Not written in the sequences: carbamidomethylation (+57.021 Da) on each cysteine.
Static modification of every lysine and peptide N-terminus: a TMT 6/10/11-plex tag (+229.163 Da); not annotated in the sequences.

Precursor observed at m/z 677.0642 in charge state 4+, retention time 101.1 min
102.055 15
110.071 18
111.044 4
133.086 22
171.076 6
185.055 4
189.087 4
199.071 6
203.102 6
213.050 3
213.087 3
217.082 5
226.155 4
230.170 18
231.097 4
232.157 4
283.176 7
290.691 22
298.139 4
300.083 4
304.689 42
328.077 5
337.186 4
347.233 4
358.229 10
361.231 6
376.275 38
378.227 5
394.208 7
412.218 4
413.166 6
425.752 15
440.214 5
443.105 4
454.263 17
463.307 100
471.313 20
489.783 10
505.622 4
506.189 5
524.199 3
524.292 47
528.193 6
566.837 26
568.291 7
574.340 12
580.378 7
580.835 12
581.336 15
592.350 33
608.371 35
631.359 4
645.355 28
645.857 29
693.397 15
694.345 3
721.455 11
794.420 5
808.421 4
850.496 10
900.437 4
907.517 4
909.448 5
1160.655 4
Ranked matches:
1. QLHIEGAS(ph)LELS(ph)DDDTESK | 0.99
Elemental formula: C102[13C]8H181N25[15N]2O47P2
Calculated monoisotopic mass: 2704.2287 Da
Share of listed intensity explained: 76%
Precursor neutral mass: 2704.228 Da
Stretches of unproven order: S8-E10, L11-D14
Peak assignments:
463.307,y2
524.292,b8-H3PO4++
304.689,b3++
376.275,y1
608.371,b3
592.350,y3
645.857,b10-H3PO4++ isotope
645.355,b10-H3PO4++
471.313,b2
110.071,imm. H
230.170,whole tag
454.263,b6++
102.055,imm. E
693.397,y4
581.336,b9-H3PO4++ isotope
425.752,b5++
580.835,b9-H3PO4++
574.340,y3-H2O
721.455,b4
358.229,b1
850.496,b5
489.783,b7++
580.378,a3
203.102,internal TE-CO
361.231,b4++
199.071,internal DT-H2O
217.082,internal DT
232.157,y2++
231.097,internal TE
189.087,internal DT-CO
808.421,y5
907.517,b6
1160.655,b9-H3PO4
213.087,internal TE-H2O
694.345,b10++

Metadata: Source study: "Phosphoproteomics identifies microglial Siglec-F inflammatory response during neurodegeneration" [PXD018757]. Organism of origin: Mus musculus. Experimental condition: method: TMT labelled, phosphopeptide enrichment, LC-MS/MS. Digest: trypsin. Precursor fragmentation: HCD.